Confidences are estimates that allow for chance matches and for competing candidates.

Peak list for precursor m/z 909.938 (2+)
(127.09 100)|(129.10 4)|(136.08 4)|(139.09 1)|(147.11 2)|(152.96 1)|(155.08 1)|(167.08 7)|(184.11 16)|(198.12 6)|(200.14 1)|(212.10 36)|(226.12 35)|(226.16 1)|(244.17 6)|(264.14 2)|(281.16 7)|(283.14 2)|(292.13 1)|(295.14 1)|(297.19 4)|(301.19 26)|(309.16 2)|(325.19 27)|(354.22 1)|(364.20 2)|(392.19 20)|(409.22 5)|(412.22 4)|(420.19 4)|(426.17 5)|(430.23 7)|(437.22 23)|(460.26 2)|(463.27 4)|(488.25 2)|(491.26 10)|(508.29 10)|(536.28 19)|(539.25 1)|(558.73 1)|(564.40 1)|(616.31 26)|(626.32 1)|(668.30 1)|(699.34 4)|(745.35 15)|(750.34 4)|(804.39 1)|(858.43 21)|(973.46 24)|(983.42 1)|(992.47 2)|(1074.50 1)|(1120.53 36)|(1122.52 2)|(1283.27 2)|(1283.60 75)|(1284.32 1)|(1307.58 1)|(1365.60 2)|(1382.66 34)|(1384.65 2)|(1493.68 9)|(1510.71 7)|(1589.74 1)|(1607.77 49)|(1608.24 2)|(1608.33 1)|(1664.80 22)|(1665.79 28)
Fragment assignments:
- 127.09: a_1
- 129.10: y_1-H2O
- 136.08: Y immonium
- 147.11: y_1
- 155.08: b_1
- 184.11: a_2
- 198.12: int. PQ-CO
- 212.10: b_2
- 226.12: int. PQ
- 226.16: y_2-H2O
- 244.17: y_2
- 281.16: a_3
- 283.14: int. GPQ
- 301.19: y_3
- 309.16: b_3
- 325.19: int. PQV
- 409.22: a_4
- 412.22: y_4-H2O
- 420.19: b_4-NH3
- 426.17: int. YFD
- 430.23: y_4
- 437.22: b_4
- 488.25: int. PQVY
- 508.29: a_5
- 536.28: b_5
- 539.25: int. YFDI
- 616.31: y_5
- 699.34: b_6
- 745.35: y_6
- 750.34: int. PQVYFD
- 804.39: y_13 2+
- 858.43: y_7
- 973.46: y_8
- 1120.53: y_9
- 1283.60: y_10
- 1382.66: y_11
- 1493.68: y_12-NH3
- 1607.77: y_13
- 1664.80: y_14
Suggested sequence: (+57.02)-PGPQVYFDIEWEGPK, 0.75 or anything else, 0.25
Observed mass: 1817.861 Da

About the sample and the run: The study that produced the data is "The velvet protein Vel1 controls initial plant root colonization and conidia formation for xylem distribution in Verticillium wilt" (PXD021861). The sample analysed here came from Verticillium dahliae JR2. The sample: strain: JR2; material: mycelium; medium: potato dextrose medium; time: 72 h growth; extract: GFP-Trap affinity pull-down. Digestion was done with trypsin. The mass spectrometer was Q Exactive HF. The peak lists were processed by MaxQuant, which moves fragments of known charge to their 1+ m/z.